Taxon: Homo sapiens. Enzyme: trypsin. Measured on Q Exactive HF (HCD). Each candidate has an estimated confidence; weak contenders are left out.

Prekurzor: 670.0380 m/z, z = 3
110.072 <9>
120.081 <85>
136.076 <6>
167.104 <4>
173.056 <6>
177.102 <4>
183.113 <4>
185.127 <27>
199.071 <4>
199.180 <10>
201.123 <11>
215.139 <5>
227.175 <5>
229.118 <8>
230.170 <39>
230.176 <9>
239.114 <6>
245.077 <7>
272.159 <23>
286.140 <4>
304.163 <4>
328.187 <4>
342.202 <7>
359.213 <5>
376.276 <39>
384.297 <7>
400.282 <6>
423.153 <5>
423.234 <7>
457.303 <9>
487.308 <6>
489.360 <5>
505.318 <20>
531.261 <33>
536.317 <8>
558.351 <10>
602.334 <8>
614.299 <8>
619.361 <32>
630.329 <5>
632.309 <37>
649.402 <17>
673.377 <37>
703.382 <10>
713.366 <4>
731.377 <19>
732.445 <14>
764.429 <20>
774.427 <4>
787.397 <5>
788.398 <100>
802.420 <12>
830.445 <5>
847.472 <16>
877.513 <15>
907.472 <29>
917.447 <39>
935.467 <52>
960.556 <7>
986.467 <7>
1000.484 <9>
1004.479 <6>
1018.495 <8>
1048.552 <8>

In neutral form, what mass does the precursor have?
(m/z − 1.00728) × 3 = 2007.092 Da.

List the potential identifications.
(+229.16)-EGDTVGFLLDLNEK(+229.16) [0.99]

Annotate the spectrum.
788.40  b_6+
120.08  Imm-F
935.47  b_7+
376.28  y_1+
230.17  tag ion
632.31  b_4+
531.26  b_3+
619.36  y_3+
907.47  a_7+
505.32  y_2+
731.38  b_5+
847.47  y_5+
732.45  y_4+
201.12  internal TV
703.38  a_5+
199.18  internal LL-CO
229.12  internal LD
614.30  b_4-H2O+
1048.55  b_8+
602.33  y_3-NH3+
342.20  internal LLD
960.56  y_6+
487.31  y_2-H2O+
173.06  internal GD
830.45  y_5-NH3+
227.18  internal LL
359.21  b_1+
713.37  b_5-H2O+
183.11  internal TV-H2O

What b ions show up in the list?
b1, b3, b4, b5, b6, b7 and b8.

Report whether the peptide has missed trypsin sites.
No site was missed.

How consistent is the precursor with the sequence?
A theoretical m/z of 670.0383 puts the error at -0.4 ppm.